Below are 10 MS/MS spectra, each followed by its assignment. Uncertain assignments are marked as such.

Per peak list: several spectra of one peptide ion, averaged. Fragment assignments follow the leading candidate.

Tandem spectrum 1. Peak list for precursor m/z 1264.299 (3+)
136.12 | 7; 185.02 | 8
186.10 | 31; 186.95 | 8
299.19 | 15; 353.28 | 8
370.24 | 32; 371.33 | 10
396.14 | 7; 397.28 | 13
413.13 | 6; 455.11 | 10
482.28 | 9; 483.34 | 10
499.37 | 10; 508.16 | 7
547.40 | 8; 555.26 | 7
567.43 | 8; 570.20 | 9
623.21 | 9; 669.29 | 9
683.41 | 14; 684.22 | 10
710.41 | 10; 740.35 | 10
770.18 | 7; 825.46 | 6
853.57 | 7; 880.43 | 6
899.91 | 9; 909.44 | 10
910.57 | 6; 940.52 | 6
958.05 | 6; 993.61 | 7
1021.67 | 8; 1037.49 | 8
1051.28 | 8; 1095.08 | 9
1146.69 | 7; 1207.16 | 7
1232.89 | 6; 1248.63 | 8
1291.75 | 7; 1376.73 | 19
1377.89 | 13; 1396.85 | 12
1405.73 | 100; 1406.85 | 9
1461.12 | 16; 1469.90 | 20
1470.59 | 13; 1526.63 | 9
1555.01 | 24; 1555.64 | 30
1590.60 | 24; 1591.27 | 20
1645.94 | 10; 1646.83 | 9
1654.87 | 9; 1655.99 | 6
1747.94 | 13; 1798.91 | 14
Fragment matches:
136.12 imm(Y)
186.10 b2
299.19 b3
353.28 b4-NH3
370.24 b4
371.33 b4 iso1
483.34 b5
547.40 y5
683.41 b7
710.41 y6
740.35 b8
825.46 a9
853.57 b9
899.91 y17 2+
909.44 y8
910.57 y8 iso1
1207.16 y22 2+
1376.73 y13
1377.89 y13 iso1
1469.90 y27 2+
1526.63 y28 2+
1555.01 y29 2+
1590.60 y30 2+
1645.94 y31-H2O 2+
1654.87 y31 2+
1798.91 y17
Match: GQIAIEAGLEPLADLLWSDPSHTPEVAAAQYVDADK 0.90
Elemental formula: C169H260N42O57
Residues whose order the peaks leave open: G1-Q2, E10-D14, L15-D19, P20-T23, P24-A28, A29-Q30, V32-K36

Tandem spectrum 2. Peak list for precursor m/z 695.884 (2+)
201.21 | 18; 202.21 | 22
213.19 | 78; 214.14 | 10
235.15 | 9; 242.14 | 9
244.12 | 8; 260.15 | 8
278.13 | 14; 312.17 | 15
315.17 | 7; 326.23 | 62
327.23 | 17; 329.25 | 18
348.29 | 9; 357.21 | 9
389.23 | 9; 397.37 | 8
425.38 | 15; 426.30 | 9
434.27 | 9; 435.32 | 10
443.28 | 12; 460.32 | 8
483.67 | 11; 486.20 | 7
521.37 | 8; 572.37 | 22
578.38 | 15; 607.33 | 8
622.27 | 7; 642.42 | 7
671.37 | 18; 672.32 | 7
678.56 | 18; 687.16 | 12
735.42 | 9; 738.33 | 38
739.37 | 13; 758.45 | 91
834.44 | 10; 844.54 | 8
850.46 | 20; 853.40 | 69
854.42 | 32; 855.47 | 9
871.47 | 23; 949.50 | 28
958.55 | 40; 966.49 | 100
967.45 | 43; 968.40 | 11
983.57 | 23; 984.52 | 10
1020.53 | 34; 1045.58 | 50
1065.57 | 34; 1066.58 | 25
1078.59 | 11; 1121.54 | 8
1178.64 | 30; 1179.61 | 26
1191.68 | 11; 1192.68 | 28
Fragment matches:
213.19 b2
242.14 y2-H2O
260.15 y2
326.23 b3
329.25 y3-H2O
397.37 a4
425.38 b4
434.27 y4
483.67 y9 2+
521.37 y5
578.38 y6
687.16 precursor-H2O 2+
738.33 y7
739.37 y7 iso1
853.40 y8
854.42 y8 iso1
949.50 y9-NH3
966.49 y9
967.45 y9 iso1
1065.57 y10
1066.58 y10 iso1
1178.64 y11
1179.61 y11 iso1
Match: LVLVLN(deam)C(cam)GSSSLK 0.99
Elemental formula: C60H107N15O20S
From protein: Acetate kinase (ackA, P0A6A3)
Residues whose order the peaks leave open: L1-V2, L12-K13

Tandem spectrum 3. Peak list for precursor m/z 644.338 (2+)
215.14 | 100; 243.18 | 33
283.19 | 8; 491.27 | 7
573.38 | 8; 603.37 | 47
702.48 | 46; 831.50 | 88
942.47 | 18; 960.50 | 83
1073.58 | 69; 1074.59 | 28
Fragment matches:
215.14 b2
243.18 y2-NH3
603.37 y5
702.48 y6
831.50 y7
942.47 y8-H2O
960.50 y8
1073.58 y9
1074.59 y9 iso1
Match: DVLEEVIDDLK 0.99
Elemental formula: C56H94N12O22
From protein: Beta-1,6-galactofuranosyltransferase WbbI (wbbI, P37749)
Residues whose order the peaks leave open: D1-V2, I7-K11

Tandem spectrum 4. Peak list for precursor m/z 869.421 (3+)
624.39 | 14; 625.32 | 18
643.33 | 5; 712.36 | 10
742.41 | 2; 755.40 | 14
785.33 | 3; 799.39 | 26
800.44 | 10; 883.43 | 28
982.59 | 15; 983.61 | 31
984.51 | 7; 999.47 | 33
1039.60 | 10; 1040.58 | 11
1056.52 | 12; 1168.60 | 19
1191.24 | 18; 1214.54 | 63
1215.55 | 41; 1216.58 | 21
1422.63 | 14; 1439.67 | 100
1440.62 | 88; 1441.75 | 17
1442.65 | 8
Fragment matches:
742.41 a6
799.39 y6
800.44 y6 iso1
883.43 b7
982.59 b8
983.61 y17 2+
999.47 y8
1039.60 b9
1191.24 y20 2+
1214.54 y10
1215.55 y10 iso1
1422.63 y12-NH3
1439.67 y12
1440.62 y12 iso1
Match: KPDNWEIVGKPQSQEAYGC(cam)MLR 0.90
Elemental formula: C113H176N32O35S2
From protein: Glutamate/aspartate import solute-binding protein (gltI, P37902)
Residues whose order the peaks leave open: K1-P2, D3-W5, E6-I7, P11-Q12, S13-Q14, E15-A16, Y17-R22

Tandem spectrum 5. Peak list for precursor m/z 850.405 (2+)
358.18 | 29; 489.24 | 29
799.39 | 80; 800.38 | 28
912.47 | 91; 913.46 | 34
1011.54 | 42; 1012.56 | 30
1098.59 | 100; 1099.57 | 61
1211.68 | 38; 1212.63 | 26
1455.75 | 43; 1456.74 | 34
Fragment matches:
489.24 b4
799.39 y6
800.38 y6 iso1
912.47 y7
913.46 y7 iso1
1011.54 y8
1012.56 y8 iso1
1098.59 y9
1099.57 y9 iso1
1211.68 y10
1212.63 y10 iso1
1455.75 y12
1456.74 y12 iso1
Match: IMDELSVISC(cam)DVYR 0.90
Elemental formula: C72H118N18O25S2
From protein: Phosphoenolpyruvate carboxylase (ppc, P00864)
Residues whose order the peaks leave open: I1-M2, D3-E4, S9-R14

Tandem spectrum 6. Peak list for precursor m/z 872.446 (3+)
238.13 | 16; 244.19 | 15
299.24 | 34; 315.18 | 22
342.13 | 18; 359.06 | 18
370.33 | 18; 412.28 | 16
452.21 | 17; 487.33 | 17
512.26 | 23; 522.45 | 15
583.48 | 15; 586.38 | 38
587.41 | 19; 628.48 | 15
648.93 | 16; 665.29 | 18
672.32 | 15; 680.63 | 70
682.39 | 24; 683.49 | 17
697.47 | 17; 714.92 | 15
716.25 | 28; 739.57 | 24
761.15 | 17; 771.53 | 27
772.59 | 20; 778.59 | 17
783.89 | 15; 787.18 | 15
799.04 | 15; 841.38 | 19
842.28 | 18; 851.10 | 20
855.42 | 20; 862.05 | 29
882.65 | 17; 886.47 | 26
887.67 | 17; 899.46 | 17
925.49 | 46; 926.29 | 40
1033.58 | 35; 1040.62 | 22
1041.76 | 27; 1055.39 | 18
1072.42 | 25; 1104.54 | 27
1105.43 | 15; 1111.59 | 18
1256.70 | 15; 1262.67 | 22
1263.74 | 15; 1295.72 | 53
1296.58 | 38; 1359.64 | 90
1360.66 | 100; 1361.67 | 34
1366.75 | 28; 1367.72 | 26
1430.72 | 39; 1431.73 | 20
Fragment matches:
244.19 y4 2+
299.24 b3
370.33 b9 2+ or a4
487.33 y4
586.38 y5
587.41 y5 iso1
680.63 y13 2+
682.39 b8
739.57 b9
771.53 y7
886.47 y8
925.49 b11
1033.58 y9
1072.42 b12
1104.54 y10
1105.43 y10 iso1
1256.70 b14
1262.67 y12
1263.74 y12 iso1
1359.64 y13
1430.72 y14
1431.73 y14 iso1
Match: QAVVAAAAGADFIAPSAAM(ox)DGQVQAIR 0.99
Elemental formula: C112H183N33O37S
From protein: Delta-aminolevulinic acid dehydratase (hemB, P0ACB2)
Residues whose order the peaks leave open: Q1-V3, V4-A8, A10-D11, S16-A17, G21-Q22, Q24-R27

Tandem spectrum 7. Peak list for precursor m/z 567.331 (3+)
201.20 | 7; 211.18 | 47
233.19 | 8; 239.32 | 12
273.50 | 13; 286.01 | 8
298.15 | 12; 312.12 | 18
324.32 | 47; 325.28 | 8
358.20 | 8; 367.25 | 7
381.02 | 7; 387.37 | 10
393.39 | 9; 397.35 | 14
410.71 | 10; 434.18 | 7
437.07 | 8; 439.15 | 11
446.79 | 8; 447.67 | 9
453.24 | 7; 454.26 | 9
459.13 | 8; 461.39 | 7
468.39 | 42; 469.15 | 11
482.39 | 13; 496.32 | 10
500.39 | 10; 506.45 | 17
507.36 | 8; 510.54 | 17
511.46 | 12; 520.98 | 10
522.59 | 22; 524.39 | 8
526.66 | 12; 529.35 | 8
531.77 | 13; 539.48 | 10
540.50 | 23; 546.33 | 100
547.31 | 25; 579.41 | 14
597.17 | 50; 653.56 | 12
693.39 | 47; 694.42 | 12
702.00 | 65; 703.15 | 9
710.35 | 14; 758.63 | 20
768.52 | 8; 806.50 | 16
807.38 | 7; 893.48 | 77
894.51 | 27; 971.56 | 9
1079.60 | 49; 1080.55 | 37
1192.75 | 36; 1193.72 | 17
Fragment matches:
298.15 b3
312.12 y2
367.25 a4
447.67 b8 2+ or y7 2+
468.39 y11 3+
540.50 y8 2+
546.33 y4
547.31 y4 iso1
597.17 y9 2+
653.56 y10 2+
693.39 y5
694.42 y5 iso1
702.00 y11 2+
758.63 y12 2+
806.50 y6
807.38 y6 iso1
893.48 y7
1079.60 y8
1080.55 y8 iso1
1192.75 y9
1193.72 y9 iso1
Match: AILPILWSLFPHHR 0.99
Elemental formula: C84H126N22O16
From protein: Bifunctional glutathionylspermidine synthetase/amidase (gss, P0AES0)
Residues whose order the peaks leave open: A1-I2, P11-H12, H13-R14

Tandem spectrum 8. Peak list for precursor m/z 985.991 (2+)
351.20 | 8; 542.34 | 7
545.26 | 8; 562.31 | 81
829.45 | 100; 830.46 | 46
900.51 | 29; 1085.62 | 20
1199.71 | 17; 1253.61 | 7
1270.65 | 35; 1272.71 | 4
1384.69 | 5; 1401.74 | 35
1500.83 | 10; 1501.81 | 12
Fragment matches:
351.20 y3
542.34 a6
545.26 y5-NH3
562.31 y5
829.45 y8
830.46 y8 iso1
900.51 y9
1085.62 y11
1199.71 y12
1253.61 y13-NH3
1270.65 y13
1384.69 y14-NH3
1401.74 y14
1500.83 y15
1501.81 y15 iso1
Match: GDQVAVMANGQAPGLPNGFK 0.90
Elemental formula: C85H135N25O27S
From protein: Membrane-bound lytic murein transglycosylase B (mltB, P41052)
Residues whose order the peaks leave open: G1-A5, G10-Q11, P13-L15, P16-N17, G18-K20

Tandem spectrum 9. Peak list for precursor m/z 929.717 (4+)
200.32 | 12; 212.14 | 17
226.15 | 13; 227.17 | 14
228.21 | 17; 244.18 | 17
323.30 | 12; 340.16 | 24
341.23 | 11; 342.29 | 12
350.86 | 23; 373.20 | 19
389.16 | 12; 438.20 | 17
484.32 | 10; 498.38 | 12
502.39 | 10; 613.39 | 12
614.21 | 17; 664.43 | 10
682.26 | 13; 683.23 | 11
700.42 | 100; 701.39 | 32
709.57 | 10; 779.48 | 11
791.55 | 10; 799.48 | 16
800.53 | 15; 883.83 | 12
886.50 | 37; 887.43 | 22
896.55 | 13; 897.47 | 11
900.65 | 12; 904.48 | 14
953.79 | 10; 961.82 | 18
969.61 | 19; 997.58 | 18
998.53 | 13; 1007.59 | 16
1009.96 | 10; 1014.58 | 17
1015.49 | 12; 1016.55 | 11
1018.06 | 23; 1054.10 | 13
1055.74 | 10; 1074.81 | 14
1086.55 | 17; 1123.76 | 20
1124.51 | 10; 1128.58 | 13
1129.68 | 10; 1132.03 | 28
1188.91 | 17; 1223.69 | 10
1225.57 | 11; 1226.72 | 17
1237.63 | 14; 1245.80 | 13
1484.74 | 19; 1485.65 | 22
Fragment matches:
226.15 b3-H2O
244.18 b3
350.86 y6 2+
373.20 b4-H2O
389.16 y3
484.32 y4-H2O
502.39 y4
613.39 y11 2+
700.42 y6
701.39 y6 iso1
799.48 y7
886.50 y8
887.43 y8 iso1
904.48 b16 2+
961.82 b17 2+
997.58 y9-NH3
1014.58 y9
1015.49 y9 iso1
1123.76 b20-H2O 2+
1128.58 y10
1129.68 y10 iso1
1225.57 y11
1485.65 b13
Match: GVSFEIEHVEKDN(deam)PPQDLIDLNPNQSVPTLVDR 0.55; else GVSFEIEHVEKDNPPQDLIDLN(deam)PNQSVPTLVDR 0.20; else GVSFEIEHVEKDNPPQDLIDLNPN(deam)QSVPTLVDR 0.20
From protein: Stringent starvation protein A (sspA, P0ACA3)

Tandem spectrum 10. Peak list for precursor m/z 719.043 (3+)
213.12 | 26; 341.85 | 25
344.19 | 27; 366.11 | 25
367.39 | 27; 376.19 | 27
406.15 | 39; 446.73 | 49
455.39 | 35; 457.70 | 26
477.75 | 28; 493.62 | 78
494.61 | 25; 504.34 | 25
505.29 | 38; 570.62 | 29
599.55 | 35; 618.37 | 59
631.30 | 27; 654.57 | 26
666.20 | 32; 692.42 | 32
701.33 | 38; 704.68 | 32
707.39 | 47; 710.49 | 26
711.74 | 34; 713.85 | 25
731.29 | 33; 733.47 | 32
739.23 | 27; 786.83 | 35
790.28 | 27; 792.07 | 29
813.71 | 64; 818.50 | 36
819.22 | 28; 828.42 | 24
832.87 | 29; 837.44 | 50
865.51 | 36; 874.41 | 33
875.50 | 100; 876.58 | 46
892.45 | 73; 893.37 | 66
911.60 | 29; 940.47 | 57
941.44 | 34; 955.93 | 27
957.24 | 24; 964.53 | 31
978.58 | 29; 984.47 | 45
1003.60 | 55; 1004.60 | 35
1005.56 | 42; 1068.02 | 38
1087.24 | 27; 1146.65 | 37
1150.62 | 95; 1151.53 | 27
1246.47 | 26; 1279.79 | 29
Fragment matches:
213.12 b2-H2O
376.19 y4
446.73 b8 2+
505.29 y5
618.37 y6
818.50 y8
875.50 y9
876.58 y9 iso1
892.45 b8
1003.60 y10
1004.60 y10 iso1
1005.56 b9
1150.62 y11
1151.53 y11 iso1
Match: ETHSPLQVIFQGSLLESGGR 0.99
Elemental formula: C94H151N27O31
From protein: Alpha-2-macroglobulin (yfhM, P76578)
Residues whose order the peaks leave open: E1-V8, S13-L14, S17-R20

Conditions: Species sampled: Escherichia coli. Fragmentation used: HCD. Fragment tolerance: 0.5 m/z.